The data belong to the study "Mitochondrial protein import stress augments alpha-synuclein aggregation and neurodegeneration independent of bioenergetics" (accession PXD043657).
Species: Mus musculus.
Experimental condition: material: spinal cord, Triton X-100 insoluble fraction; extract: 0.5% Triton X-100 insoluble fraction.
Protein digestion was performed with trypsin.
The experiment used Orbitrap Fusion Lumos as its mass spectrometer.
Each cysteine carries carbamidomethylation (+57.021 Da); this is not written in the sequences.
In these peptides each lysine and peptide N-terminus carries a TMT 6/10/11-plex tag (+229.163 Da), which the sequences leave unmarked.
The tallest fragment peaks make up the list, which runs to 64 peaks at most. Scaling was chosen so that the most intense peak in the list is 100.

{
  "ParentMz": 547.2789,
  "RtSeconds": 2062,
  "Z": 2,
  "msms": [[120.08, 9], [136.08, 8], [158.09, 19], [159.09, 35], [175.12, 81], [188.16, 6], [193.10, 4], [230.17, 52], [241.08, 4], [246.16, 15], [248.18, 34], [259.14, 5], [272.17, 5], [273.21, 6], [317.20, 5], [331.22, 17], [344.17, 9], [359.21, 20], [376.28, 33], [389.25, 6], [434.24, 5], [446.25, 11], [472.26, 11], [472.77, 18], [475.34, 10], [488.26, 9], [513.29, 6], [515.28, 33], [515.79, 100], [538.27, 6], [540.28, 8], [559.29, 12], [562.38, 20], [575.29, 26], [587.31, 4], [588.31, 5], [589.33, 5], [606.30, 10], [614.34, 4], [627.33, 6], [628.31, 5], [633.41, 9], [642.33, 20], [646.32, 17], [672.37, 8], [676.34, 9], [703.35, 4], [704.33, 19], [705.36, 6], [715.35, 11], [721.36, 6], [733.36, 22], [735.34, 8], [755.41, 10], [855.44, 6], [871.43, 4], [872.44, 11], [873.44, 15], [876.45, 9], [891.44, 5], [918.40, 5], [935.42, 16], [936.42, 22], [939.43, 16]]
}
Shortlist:
- EEASSWR, almost certain, 99%
Mods: only the fixed ones | Chemical formula: C44[13C]4H73N12[15N]O16 | Calculated monoisotopic mass: 1092.5403 Da | Matched intensity: 36% | Source protein: Eukaryotic translation initiation factor 3 subunit A (Eif3a, P23116) | Precursor neutral mass: 1092.543 Da | Order taken from the database: none
Fragment matches: y1 175.12; y5 606.30; y6 735.34; b1 359.21; b2 488.26; b3 559.29; b4 646.32; b5 733.36; y1-NH3 158.09; y2-NH3 344.17; b4-H2O 628.31; b5-H2O 715.35; a1 331.22; a5 705.36; precursor-H2O^2+ 538.27; imm(W) 159.09; intact tag 230.17
Looks chimeric with: SEEEQSSASVK (3+), giving y1 376.28; b2 446.25; y2 475.34; y3 562.38; b3 575.29; y4 633.41; b4 704.33